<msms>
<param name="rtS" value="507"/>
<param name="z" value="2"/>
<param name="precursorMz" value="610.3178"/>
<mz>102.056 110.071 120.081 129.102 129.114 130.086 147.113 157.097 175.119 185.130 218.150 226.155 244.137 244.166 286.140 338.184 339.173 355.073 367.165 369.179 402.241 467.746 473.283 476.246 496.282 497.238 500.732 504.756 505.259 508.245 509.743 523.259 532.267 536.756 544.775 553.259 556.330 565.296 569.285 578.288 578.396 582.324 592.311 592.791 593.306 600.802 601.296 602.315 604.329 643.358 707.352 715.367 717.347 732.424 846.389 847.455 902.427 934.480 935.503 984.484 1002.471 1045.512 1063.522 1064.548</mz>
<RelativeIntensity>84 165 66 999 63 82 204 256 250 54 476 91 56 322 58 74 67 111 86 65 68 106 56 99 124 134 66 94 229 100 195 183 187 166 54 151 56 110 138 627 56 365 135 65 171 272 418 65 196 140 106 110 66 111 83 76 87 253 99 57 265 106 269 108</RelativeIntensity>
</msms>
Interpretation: GVESDKVTADAK, probability 90%
Modifications: none; Chemical formula: C50H86N14O21; Calculated mass: 1218.6092 Da; Mass error: +9.7 ppm; Share of listed intensity explained: 41%; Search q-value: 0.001; Protein match: Acyl carrier protein (acpP, B2UQS2); Precursor neutral mass: 1218.621 Da
Peak labels:
mz,ion
102.056,Imm-E
129.102,a2
130.086,y1-NH3
147.113,y1
157.097,b2
218.150,y2
286.140,b3
467.746,y9(2+)
505.259,y5
523.259,y10-H2O(2+)
532.267,y10(2+)
604.329,y6
715.367,b7
732.424,y7
847.455,y8
934.480,y9
1002.471,b10
1045.512,y10-H2O
1063.522,y10

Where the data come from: The sample was taken from Akkermansia muciniphila ATCC BAA-835. The digestion used trypsin. Acquisition details: instrument Orbitrap Exploris 480, fragmentation HCD.